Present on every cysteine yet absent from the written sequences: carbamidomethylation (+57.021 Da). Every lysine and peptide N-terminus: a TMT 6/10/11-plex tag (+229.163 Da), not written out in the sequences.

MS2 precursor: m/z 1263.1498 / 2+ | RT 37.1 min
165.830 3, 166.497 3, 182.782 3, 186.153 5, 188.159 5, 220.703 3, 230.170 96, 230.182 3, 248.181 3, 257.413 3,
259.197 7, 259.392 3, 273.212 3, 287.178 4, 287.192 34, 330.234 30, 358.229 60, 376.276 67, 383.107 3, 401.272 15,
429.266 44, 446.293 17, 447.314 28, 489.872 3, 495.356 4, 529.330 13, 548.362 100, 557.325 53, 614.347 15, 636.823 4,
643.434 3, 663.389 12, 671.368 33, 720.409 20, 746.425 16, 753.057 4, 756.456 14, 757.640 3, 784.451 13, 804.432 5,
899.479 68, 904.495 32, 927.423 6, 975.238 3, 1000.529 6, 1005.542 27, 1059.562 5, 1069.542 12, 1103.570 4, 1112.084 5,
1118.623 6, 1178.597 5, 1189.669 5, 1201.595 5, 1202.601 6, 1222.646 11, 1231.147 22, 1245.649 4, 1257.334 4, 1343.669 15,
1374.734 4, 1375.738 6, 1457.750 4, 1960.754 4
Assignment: GAAQGGLDTSNAALTGTM[Oxidation]DTAK
Estimated probability: 99%
Elemental formula: C98[13C]8H179N27[15N]2O39S; Calculated monoisotopic mass: 2524.2845 Da; Mass error: +0.2 ppm; Bonds covered: 16 of 21; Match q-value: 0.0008; Protein match: Perilipin-4 (Plin4, O88492); Residues: 1005-1026; Species: Mus musculus; Measured neutral mass: 2524.285 Da; Order not fixed by the main ion series: S10-N11, T15-M18
Ions assigned:
165.830 3 <none>, 166.497 3 <none>, 182.782 3 <none>, 186.153 5 <none>, 188.159 5 <none>, 220.703 3 <none>, 230.170 96 <cleaved tag>, 230.182 3 <none>, 248.181 3 <none>, 257.413 3 <none>,
259.197 7 <a1>, 259.392 3 <none>, 273.212 3 <none>, 287.178 4 <none>, 287.192 34 <b1>, 330.234 30 <a2>, 358.229 60 <b2>, 376.276 67 <y1>, 383.107 3 <none>, 401.272 15 <a3>,
429.266 44 <b3>, 446.293 17 <none>, 447.314 28 <y2>, 489.872 3 <none>, 495.356 4 <none>, 529.330 13 <a4>, 548.362 100 <y3>, 557.325 53 <b4>, 614.347 15 <b5>, 636.823 4 <none>,
643.434 3 <none>, 663.389 12 <y4>, 671.368 33 <b6>, 720.409 20 <none>, 746.425 16 <y5-CH4SO>, 753.057 4 <none>, 756.456 14 <a7>, 757.640 3 <none>, 784.451 13 <b7>, 804.432 5 <none>,
899.479 68 <b8>, 904.495 32 <y7-CH4SO>, 927.423 6 <none>, 975.238 3 <none>, 1000.529 6 <b9>, 1005.542 27 <y8-CH4SO>, 1059.562 5 <none>, 1069.542 12 <y8>, 1103.570 4 <none>, 1112.084 5 <none>,
1118.623 6 <y9-CH4SO>, 1178.597 5 <none>, 1189.669 5 <y10-CH4SO>, 1201.595 5 <b11>, 1202.601 6 <b11 isotope>, 1222.646 11 <none>, 1231.147 22 <parent-CH4SO 2+>, 1245.649 4 <none>, 1257.334 4 <none>, 1343.669 15 <b13>,
1374.734 4 <none>, 1375.738 6 <none>, 1457.750 4 <none>, 1960.754 4 <none>

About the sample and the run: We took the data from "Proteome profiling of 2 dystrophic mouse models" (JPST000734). The sample comes from Mus musculus. The sample: strain: C57BL/6 background; material: tibialis anterior muscle; health: mixed: healthy and Duchenne muscular dystrophy models; time: 80 weeks of age; multiplexed genotypes: wild type, mdx, mdx52 (3 mice each); fraction: IEF fraction 25. The protease here was trypsin. Fragmentation was carried out by HCD, with Q Exactive as the instrument.